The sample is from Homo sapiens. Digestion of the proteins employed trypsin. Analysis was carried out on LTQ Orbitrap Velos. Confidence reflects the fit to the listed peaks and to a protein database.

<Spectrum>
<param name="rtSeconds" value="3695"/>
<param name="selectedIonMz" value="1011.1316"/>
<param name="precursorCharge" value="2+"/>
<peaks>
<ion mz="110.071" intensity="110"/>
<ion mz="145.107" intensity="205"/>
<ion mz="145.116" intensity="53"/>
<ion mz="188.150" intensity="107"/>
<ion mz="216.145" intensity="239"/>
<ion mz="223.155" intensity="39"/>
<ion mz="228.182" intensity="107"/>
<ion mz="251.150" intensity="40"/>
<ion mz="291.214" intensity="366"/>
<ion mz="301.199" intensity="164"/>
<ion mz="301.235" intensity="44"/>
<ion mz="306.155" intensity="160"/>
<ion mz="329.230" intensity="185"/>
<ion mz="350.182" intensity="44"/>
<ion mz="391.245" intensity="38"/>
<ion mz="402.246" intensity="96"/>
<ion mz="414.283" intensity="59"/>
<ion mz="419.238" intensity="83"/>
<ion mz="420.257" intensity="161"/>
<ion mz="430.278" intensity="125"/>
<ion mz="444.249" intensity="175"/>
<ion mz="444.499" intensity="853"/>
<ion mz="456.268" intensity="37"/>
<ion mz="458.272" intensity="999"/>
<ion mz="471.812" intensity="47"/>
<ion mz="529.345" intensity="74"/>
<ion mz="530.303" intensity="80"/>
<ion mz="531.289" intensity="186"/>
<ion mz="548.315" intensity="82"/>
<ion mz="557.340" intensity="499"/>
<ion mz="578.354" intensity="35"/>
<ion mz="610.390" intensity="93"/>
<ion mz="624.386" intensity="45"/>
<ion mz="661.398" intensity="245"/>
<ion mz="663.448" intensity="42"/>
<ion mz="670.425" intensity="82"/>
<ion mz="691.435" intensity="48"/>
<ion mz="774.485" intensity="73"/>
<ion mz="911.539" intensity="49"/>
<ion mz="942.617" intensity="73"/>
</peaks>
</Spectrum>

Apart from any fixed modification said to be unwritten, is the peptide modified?
Yes, it has an iTRAQ 4-plex tag on the N-terminus, an iTRAQ 4-plex tag on K6 and an iTRAQ 4-plex tag on K14.

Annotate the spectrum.
m/z 110.071: Imm-H
m/z 188.150: a1
m/z 216.145: b1
m/z 223.155: HI-CO internal
m/z 251.150: HI internal
m/z 291.214: y1
m/z 301.235: a2
m/z 306.155: PAH internal
m/z 329.230: b2
m/z 402.246: y2-H2O
m/z 419.238: PAHI internal
m/z 420.257: y2
m/z 430.278: a3
m/z 458.272: b3
m/z 529.345: a4
m/z 530.303: y3-H2O
m/z 531.289: y3-NH3
m/z 548.315: y3
m/z 557.340: b4
m/z 578.354: K(itraq4)PAH internal
m/z 624.386: b9²⁺
m/z 661.398: y4
m/z 670.425: b5
m/z 774.485: y5
m/z 911.539: y6
m/z 942.617: b6

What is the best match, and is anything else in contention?
(itraq4)-ALEVIK(itraq4)PAHILQEK(itraq4)
Estimated confidence: confident, 99%
Close rivals: -

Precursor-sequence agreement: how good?
The mass error is +3.8 ppm, as the calculated m/z is 1011.1278.

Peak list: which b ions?
b1, b2, b3, b4, b5, b6 and b9.

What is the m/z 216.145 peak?
The m/z 216.145 peak is b1, meaning the first residue (A), charge 1+.

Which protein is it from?
Eukaryotic translation initiation factor 3 subunit A (EIF3A, Q14152), residues 533 to 546.